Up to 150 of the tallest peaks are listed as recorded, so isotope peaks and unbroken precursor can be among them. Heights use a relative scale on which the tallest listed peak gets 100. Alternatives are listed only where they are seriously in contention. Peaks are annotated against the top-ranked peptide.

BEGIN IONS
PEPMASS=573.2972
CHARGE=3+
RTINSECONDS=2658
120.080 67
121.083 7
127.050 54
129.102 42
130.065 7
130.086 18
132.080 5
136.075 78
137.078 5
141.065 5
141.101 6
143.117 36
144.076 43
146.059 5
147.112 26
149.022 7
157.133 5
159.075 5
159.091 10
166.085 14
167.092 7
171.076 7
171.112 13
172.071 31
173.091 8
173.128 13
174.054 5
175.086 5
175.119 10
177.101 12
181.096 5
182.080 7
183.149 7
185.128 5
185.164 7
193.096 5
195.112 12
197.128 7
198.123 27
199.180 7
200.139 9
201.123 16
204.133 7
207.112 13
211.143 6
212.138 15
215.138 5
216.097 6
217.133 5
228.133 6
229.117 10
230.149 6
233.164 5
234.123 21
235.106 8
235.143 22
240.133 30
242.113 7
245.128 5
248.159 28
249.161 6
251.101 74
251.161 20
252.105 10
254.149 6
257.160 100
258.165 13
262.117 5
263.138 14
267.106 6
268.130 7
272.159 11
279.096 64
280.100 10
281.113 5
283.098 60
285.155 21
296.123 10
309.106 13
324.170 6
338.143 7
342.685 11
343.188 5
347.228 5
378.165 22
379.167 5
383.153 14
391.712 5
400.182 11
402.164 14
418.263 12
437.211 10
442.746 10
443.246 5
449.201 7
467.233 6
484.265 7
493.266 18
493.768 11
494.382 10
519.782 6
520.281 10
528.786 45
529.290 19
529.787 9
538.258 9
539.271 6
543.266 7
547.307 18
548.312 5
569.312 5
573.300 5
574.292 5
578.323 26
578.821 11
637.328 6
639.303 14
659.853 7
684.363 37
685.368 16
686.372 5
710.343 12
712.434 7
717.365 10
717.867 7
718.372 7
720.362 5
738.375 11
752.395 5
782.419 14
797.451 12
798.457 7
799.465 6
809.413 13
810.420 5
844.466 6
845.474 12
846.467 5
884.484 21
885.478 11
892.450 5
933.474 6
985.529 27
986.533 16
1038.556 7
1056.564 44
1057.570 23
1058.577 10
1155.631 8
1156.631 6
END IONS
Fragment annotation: 129.10 (y1-H2O); 130.09 (y1-NH3); 136.08 (Y immonium); 137.08 (Y immonium iso1); 143.12 (int(VA-CO)); 144.08 (a1); 147.11 (y1); 171.11 (int(VA)); 172.07 (b1); 173.09 (int(AT)); 201.12 (y4-NH3(2+)); 229.12 (int(LD)); 230.15 (y2-H2O); 235.14 (int(YV-CO)); 248.16 (y2); 249.16 (y2 iso1); 251.10 (int(DY-CO)); 252.11 (int(DY-CO) iso1); 254.15 (int(VAT-H2O)); 257.16 (a2); 258.17 (a2 iso1); 263.14 (int(YV)); 267.11 (int(HE)); 268.13 (b2-NH3); 272.16 (int(VAT)); 279.10 (int(DY)); 280.10 (int(DY) iso1); 285.16 (b2); 338.14 (int(HEA)); 342.69 (y6(2+)); 343.19 (y6(2+) iso1); 347.23 (y3); 378.17 (int(DYV)); 379.17 (int(DYV) iso1); 383.15 (b3-NH3); 400.18 (b3); 418.26 (y4); 437.21 (int(HEAV)); 442.75 (y8(2+)); 443.25 (y8(2+) iso1); 449.20 (int(DYVA)); 484.27 (y9-H2O(2+)); 493.27 (y9(2+)); 493.77 (y9(2+) iso1); 519.78 (y10-H2O(2+)); 528.79 (y10(2+)); 529.29 (y10(2+) iso1); 529.79 (y10(2+) iso2); 547.31 (y5); 548.31 (y5 iso1); 569.31 (y11-H2O(2+)); 578.32 (y11(2+)); 578.82 (y11(2+) iso1); 659.85 (y12(2+)); 684.36 (y6); 685.37 (y6 iso1); 686.37 (y6 iso2); 717.37 (y13(2+)); 717.87 (y13(2+) iso1); 718.37 (y13(2+) iso2); 797.45 (y7); 798.46 (y7 iso1); 799.47 (y7 iso2); 884.48 (y8); 985.53 (y9); 986.53 (y9 iso1); 1038.56 (y10-H2O); 1056.56 (y10); 1057.57 (y10 iso1); 1058.58 (y10 iso2); 1155.63 (y11); 1156.63 (y11 iso1)
Candidates, best first:
  [+57.0215]-NLDYVATSIHEAVTK (prob. 80%)

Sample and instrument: Recorded for this sample: material: liver. Proteins were cut into peptides with trypsin. Peptide fragmentation: HCD.